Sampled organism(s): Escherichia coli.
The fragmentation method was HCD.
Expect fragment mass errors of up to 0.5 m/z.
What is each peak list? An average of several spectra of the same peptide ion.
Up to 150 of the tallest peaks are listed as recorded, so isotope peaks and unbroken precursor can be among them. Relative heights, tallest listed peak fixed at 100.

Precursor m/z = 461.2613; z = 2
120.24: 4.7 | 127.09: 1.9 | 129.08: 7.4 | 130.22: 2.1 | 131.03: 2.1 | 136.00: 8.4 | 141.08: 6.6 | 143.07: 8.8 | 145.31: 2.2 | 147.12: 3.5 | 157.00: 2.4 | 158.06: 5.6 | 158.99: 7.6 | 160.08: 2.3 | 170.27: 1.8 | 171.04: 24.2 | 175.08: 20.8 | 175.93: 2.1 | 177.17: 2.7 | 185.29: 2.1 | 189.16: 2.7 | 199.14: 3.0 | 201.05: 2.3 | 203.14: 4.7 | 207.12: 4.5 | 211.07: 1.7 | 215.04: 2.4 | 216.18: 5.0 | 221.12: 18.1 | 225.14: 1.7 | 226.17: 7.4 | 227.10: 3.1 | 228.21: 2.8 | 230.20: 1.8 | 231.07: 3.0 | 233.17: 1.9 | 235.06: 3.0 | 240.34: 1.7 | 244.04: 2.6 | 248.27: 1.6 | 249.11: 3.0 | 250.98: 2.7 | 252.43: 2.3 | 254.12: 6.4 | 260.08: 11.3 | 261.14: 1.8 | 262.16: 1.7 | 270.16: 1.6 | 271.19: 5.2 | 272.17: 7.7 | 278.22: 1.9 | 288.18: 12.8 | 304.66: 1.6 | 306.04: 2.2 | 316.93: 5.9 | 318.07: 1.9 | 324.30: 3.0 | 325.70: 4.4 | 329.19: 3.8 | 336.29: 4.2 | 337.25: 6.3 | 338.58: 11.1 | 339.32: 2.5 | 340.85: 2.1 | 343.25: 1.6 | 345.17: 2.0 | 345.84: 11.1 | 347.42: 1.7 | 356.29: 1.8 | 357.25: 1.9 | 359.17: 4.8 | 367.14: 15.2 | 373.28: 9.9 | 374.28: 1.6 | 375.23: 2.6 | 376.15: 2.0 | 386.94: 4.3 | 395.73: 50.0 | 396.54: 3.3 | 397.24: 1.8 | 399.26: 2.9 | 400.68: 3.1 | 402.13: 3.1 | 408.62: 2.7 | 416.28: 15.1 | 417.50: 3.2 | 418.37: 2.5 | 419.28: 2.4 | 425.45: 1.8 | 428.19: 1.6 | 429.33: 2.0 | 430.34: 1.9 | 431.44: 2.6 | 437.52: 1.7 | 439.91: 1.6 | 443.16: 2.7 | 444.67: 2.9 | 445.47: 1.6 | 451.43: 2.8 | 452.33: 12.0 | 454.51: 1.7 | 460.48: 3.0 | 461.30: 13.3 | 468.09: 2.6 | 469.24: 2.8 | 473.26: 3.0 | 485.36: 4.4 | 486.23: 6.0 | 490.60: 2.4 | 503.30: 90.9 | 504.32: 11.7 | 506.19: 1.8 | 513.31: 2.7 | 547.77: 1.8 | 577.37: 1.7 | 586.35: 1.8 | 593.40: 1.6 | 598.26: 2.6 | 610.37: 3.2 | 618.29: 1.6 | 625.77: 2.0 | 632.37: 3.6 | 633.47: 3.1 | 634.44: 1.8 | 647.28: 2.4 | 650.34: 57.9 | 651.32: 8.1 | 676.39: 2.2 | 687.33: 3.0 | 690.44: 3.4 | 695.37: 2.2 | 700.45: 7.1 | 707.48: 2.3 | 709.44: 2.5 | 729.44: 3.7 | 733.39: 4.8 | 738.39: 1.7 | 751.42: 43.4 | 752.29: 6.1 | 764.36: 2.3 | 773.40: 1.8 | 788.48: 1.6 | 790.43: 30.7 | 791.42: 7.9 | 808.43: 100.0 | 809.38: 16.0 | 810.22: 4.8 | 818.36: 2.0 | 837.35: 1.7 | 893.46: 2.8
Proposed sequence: LGTFSQIR
Confidence in the match: 99%
Modifications: none
Formula: C41H68N12O12
Monoisotopic mass: 920.5080 Da
Bond coverage: 7 of 7
Organism: Escherichia coli
Stretches of unproven order: none
Fragment assignments: 808.43 y7, 503.30 y4, 650.34 y5, 395.73 y7-H2O++, 751.42 y6, 171.04 b2, 175.08 y1, 809.38 y7 isotope, 416.28 y3, 288.18 y2, 452.33 parent-H2O++, 504.32 y4 isotope, 143.07 a2, 651.32 y5 isotope, 272.17 b3, 254.12 b3-H2O, 752.29 y6 isotope, 486.23 y4-NH3, 158.06 y1-NH3, 271.19 y2-NH3, 733.39 y6-H2O, 729.44 b7-H2O, 632.37 y5-H2O, 399.26 y3-NH3